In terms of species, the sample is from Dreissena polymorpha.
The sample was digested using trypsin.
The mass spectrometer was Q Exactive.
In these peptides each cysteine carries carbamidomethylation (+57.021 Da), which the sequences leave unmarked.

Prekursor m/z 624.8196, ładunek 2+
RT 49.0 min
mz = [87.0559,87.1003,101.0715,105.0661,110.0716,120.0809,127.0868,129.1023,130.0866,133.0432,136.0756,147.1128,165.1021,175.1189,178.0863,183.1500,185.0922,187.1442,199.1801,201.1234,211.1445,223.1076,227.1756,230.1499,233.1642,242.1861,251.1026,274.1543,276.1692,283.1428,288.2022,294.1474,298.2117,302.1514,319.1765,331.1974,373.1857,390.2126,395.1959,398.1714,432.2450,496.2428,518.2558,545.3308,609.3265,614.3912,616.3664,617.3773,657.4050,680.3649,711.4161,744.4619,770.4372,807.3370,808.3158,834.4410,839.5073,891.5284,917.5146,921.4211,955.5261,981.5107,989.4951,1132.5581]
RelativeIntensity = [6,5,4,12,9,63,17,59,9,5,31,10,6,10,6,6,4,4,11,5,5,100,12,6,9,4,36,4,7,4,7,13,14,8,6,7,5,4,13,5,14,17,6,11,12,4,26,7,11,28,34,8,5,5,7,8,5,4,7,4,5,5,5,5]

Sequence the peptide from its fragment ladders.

The uncharged mass of the precursor at m/z 624.8196 (2+) is 1247.625 Da.

The y ions, taken from the C-terminus, build up from water plus a proton (19.018):
y1 147.1128: +128.0950 = K
y2 294.1474: +147.0346 = M(+15.99)
y3 395.1959: +101.0485 = T
y4 496.2428: +101.0469 = T
y5 609.3265: +113.0837 = L/I
y6 680.3649: +71.0384 = A
From the last y ion to the intact peptide (MH+): 568.27 = an unresolved gap

b series, reading in from the N-terminus, initial value a proton (1.007):
b2 251.1026: +250.0953 = perhaps S + Y (order unknown)
b3 398.1714: +147.0688 = F

The complement of y 680.3649 lies 171.10 from b 398.1714: K(+43.01)

Sequence with mass gaps: (250.0953 Da)FK(+43.01)ALTTM(+15.99)K. Mass does not tell L from I, so L stands for either.

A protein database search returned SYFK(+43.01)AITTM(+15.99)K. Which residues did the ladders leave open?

Gap 250.0953 -> SY (250.095)
Calculated mass 1247.622 Da; observed 1247.625 Da.

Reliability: high, 90%
Fragment ions:
F immonium: 120.08
y1-H2O: 129.10
y1-NH3: 130.09
Y immonium: 136.08
y1: 147.11
a2: 223.11
y2-CH4SO: 230.15
b2: 251.10
y2: 294.15
int FK(+43.01): 319.18
y3-CH4SO: 331.20
int FK(+43.01)A: 390.21
y3: 395.20
b3: 398.17
y4-CH4SO: 432.25
y4: 496.24
y5-CH4SO: 545.33
y5: 609.33
y6-CH4SO: 616.37
y6: 680.36
y7-NH3: 834.44
y8-NH3: 981.51